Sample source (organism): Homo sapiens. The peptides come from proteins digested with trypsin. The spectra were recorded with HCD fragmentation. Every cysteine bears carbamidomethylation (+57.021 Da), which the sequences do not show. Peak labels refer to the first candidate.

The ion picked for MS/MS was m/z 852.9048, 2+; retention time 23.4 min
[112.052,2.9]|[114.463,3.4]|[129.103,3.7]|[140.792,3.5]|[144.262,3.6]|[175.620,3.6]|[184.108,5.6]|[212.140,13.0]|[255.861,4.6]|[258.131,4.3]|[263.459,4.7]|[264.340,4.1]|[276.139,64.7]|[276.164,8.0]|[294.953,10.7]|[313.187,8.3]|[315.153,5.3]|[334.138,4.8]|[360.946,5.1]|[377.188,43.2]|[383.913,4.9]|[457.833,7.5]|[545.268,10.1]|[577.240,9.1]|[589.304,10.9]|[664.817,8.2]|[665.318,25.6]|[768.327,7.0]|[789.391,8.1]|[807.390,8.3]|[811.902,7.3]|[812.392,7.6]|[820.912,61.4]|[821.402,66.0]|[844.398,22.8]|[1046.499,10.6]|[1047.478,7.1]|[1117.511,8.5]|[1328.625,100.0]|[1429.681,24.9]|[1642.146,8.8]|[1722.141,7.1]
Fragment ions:
- 276.164: y2
- 589.304: y5
- 789.391: y7
- 1046.499: y9
- 1117.511: y10
- 1328.625: y12
- 664.817: y12²⁺
- 1429.681: y13
- 276.139: b2
- 377.188: b3
- 212.140: b2-CH4SO
- 258.131: b2-H2O
- 313.187: b3-CH4SO
- 820.912: p-CH4SO²⁺
- 844.398: p-NH3²⁺
Putative IDs: {"M(ox)KTPNAQEAEGQQTR": "confident"}